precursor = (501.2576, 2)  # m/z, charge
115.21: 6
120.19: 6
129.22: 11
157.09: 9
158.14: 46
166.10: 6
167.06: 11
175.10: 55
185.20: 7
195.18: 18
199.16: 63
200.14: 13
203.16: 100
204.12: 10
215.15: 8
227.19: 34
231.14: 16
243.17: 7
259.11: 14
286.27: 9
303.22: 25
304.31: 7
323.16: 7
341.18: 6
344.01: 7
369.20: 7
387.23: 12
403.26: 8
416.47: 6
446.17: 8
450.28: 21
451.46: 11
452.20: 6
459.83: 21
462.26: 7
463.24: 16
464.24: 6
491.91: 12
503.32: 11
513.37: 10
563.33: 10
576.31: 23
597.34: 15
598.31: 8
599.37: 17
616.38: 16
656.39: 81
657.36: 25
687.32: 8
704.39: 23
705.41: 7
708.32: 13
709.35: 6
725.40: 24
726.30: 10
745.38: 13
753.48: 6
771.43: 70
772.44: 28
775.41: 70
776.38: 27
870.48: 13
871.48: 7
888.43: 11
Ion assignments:
175.10	y1
403.26	y3
599.37	y5
656.39	y6
771.43	y7
870.48	y8
231.14	b2
157.09	y1-H2O
158.14	y1-NH3
753.48	y7-H2O
203.16	a2
657.36	y6 13C
772.44	y7 13C
871.48	y8 13C
Proposed sequence: MVDGPVIDR - very high
Modifications: none | Molecular formula: C42H72N12O14S | Calculated mass: 1000.5012 Da | Mass error: -0.5 ppm | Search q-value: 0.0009 | Neutral mass: 1000.501 Da | Order taken from the database: P5-V6, I7-D8

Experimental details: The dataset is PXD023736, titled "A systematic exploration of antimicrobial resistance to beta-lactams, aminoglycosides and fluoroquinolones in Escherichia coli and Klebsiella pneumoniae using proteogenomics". Source species: Escherichia coli. The sample: material: cell pellet; medium: Mueller-Hinton II broth; time: overnight culture. Proteins were subjected to digestion with trypsin. MS instrument: Orbitrap Fusion Lumos | fragmentation: HCD. The fragment scans are low resolution (about ±0.5 m/z).